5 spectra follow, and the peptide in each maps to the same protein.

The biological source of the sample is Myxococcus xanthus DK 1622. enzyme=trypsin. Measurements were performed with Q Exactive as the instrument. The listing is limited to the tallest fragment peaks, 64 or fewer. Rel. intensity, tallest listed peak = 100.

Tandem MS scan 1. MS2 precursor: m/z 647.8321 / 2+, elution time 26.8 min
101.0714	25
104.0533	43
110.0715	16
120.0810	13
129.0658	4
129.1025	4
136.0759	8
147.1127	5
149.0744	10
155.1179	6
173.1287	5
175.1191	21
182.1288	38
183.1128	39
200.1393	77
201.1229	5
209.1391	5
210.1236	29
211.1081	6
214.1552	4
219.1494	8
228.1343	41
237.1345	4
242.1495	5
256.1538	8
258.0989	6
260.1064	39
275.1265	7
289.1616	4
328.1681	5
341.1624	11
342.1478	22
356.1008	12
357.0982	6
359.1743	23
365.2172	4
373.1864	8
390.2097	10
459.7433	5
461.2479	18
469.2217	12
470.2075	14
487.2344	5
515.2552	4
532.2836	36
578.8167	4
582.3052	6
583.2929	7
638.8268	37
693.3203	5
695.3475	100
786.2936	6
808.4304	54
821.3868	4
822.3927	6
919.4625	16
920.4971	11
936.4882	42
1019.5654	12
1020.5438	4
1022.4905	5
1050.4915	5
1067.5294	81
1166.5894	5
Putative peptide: QVMQIYAATNR, 0.99
Assignments: {"101.0714": "a1", "104.0533": "M immonium", "136.0759": "Y immonium", "175.1191": "y1", "200.1393": "a2", "210.1236": "b2-H2O", "211.1081": "b2-NH3", "214.1552": "int. QI-CO", "228.1343": "b2", "242.1495": "int. QI", "260.1064": "int. MQ", "289.1616": "y2", "341.1624": "b3-H2O", "342.1478": "b3-NH3", "359.1743": "b3", "373.1864": "y3-NH3", "390.2097": "y3", "459.7433": "y8-H2O^2+", "461.2479": "y4", "469.2217": "b4-H2O", "470.2075": "b4-NH3", "487.2344": "b4", "515.2552": "y5-NH3", "532.2836": "y5", "582.3052": "b5-H2O", "583.2929": "b5-NH3", "638.8268": "precursor-H2O^2+", "695.3475": "y6", "808.4304": "y7", "919.4625": "y8-NH3", "936.4882": "y8", "1067.5294": "y9", "1166.5894": "y10"}

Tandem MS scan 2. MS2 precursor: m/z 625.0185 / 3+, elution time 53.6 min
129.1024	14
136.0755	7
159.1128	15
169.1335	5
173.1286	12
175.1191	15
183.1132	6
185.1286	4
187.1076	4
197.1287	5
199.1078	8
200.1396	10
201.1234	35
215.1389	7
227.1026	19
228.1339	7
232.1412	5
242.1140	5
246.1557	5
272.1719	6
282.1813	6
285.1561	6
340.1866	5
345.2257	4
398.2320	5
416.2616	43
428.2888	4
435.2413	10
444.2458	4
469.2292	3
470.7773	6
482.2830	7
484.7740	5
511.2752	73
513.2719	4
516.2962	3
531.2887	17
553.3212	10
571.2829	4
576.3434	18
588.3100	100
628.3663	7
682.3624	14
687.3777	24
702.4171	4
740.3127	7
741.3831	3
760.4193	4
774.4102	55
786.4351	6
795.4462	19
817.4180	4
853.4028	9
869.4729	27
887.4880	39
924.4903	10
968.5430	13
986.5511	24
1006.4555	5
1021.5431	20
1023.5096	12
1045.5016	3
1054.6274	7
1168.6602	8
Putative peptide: KVTVAETGTVLSVGDGIAR, 0.99
Assignments: {"159.1128": "int. SV-CO", "173.1286": "int. VT-CO", "175.1191": "y1", "183.1132": "int. VT-H2O", "185.1286": "int. IA", "187.1076": "int. SV", "201.1234": "int. VT", "246.1557": "y2", "416.2616": "y4", "428.2888": "b4", "435.2413": "b9-H2O^2+", "444.2458": "b9^2+", "484.7740": "b10-H2O^2+", "531.2887": "y5", "571.2829": "y6-NH3", "588.3100": "y6", "628.3663": "b6", "687.3777": "y7", "774.4102": "y8", "786.4351": "b8", "869.4729": "b9-H2O", "887.4880": "b9", "968.5430": "b10-H2O", "986.5511": "b10", "1168.6602": "b12-H2O"}
Probable co-eluting peptide: DLPELEAHLGR/2 at m/z 625.33, with y2 232.1412, y3 345.2257, y4 482.2830, y5 553.3212, y6 682.3624, y7 795.4462, y8 924.4903, y9 1021.5431

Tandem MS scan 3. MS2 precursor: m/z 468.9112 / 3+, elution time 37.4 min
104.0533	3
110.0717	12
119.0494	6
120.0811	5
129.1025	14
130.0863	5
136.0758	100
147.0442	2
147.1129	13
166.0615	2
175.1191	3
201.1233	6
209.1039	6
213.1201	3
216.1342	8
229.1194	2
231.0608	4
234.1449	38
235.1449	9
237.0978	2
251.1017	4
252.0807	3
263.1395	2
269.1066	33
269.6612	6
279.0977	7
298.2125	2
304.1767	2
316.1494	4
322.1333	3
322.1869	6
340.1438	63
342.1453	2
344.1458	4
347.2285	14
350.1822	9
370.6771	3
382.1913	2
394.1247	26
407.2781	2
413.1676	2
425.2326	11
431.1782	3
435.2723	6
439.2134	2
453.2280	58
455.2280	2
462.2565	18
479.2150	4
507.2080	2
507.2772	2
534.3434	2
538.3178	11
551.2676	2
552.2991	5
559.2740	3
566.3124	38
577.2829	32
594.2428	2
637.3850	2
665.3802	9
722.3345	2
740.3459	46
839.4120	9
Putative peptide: MHALIVYDDLSK, 0.99
Assignments: {"104.0533": "M immonium", "110.0717": "H immonium", "129.1025": "y1-H2O", "130.0863": "y1-NH3", "136.0758": "Y immonium", "147.1129": "y1", "201.1233": "int. LS", "209.1039": "int. HA", "216.1342": "y2-H2O", "229.1194": "int. DL", "231.0608": "int. DD", "234.1449": "y2", "235.1449": "int. VY-CO", "251.1017": "int. YD-CO", "263.1395": "int. VY", "269.1066": "b2", "279.0977": "int. YD", "298.2125": "int. ALI", "316.1494": "int. DLS", "322.1333": "b3-H2O", "322.1869": "int. HAL", "340.1438": "b3", "344.1458": "int. DDL", "347.2285": "y3", "370.6771": "y6^2+", "394.1247": "int. YDD", "425.2326": "a4", "431.1782": "int. DDLS", "435.2723": "int. HALI", "453.2280": "b4", "462.2565": "y4", "507.2080": "int. YDDL", "538.3178": "a5", "559.2740": "y5-H2O", "566.3124": "b5", "577.2829": "y5", "637.3850": "a6", "665.3802": "b6", "722.3345": "y6-H2O", "740.3459": "y6", "839.4120": "y7"}

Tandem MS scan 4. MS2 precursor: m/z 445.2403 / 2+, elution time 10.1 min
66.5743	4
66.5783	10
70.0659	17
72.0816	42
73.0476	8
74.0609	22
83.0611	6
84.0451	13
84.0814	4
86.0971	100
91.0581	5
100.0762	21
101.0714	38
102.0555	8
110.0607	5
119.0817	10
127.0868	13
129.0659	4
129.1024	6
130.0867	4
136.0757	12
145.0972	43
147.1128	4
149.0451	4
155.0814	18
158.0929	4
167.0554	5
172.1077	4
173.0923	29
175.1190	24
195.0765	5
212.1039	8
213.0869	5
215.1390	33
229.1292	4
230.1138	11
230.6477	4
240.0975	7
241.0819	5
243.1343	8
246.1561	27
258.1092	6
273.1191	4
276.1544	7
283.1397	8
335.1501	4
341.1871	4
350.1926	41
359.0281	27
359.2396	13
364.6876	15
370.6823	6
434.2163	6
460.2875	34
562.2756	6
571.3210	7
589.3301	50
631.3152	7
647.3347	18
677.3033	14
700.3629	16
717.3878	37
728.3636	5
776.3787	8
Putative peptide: ATQETLAR, 0.99
Assignments: {"74.0609": "T immonium", "84.0451": "E-H2O immonium", "86.0971": "L/I immonium", "101.0714": "Q immonium", "102.0555": "E immonium", "145.0972": "a2", "155.0814": "b2-H2O", "158.0929": "y1-NH3", "173.0923": "b2", "175.1190": "y1", "212.1039": "int. TQ-H2O", "215.1390": "int. TL", "229.1292": "y2-NH3", "230.1138": "int. TQ", "230.6477": "y4^2+", "240.0975": "int. QE-H2O", "246.1561": "y2", "258.1092": "int. QE", "283.1397": "b3-H2O", "350.1926": "y6-H2O^2+", "359.2396": "y3", "460.2875": "y4", "571.3210": "y5-H2O", "589.3301": "y5", "700.3629": "y6-NH3", "717.3878": "y6"}

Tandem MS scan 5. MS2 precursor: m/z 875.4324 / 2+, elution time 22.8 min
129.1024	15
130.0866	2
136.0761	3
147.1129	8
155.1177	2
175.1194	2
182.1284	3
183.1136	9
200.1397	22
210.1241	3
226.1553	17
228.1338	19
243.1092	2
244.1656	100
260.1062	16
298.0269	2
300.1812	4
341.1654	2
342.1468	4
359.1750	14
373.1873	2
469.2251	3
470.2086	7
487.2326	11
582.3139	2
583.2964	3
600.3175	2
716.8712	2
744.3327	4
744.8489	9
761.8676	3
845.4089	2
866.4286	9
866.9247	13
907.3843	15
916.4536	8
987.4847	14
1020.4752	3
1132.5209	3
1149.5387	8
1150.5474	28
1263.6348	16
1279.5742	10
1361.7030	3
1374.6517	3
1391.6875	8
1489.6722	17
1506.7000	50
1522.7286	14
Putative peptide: QVMQIYAATNRDDPK, 0.99
Assignments: {"129.1024": "y1-H2O", "130.0866": "y1-NH3", "136.0761": "Y immonium", "147.1129": "y1", "200.1397": "a2", "210.1241": "b2-H2O", "226.1553": "y2-H2O", "228.1338": "b2", "244.1656": "y2", "260.1062": "int. MQ", "341.1654": "b3-H2O", "342.1468": "b3-NH3", "359.1750": "b3", "373.1873": "int. MQI", "469.2251": "b4-H2O", "470.2086": "b4-NH3", "487.2326": "b4", "583.2964": "b5-NH3", "600.3175": "b5", "744.8489": "b13-H2O^2+", "761.8676": "y13^2+", "845.4089": "y7", "866.4286": "precursor-H2O^2+", "866.9247": "precursor-NH3^2+", "916.4536": "y8", "987.4847": "y9", "1150.5474": "y10", "1263.6348": "y11", "1374.6517": "b12-NH3", "1489.6722": "b13-NH3", "1506.7000": "b13", "1522.7286": "y13"}

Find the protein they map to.
ATP synthase subunit alpha (atpA, Q1CWT2).

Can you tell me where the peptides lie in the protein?
KVTVAETGTVLSVGDGIAR (22-40), MHALIVYDDLSK (254-265), ATQETLAR (405-412), QVMQIYAATNR (433-443), QVMQIYAATNRDDPK (433-447).

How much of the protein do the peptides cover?
Covered residues: 54/515 (10%).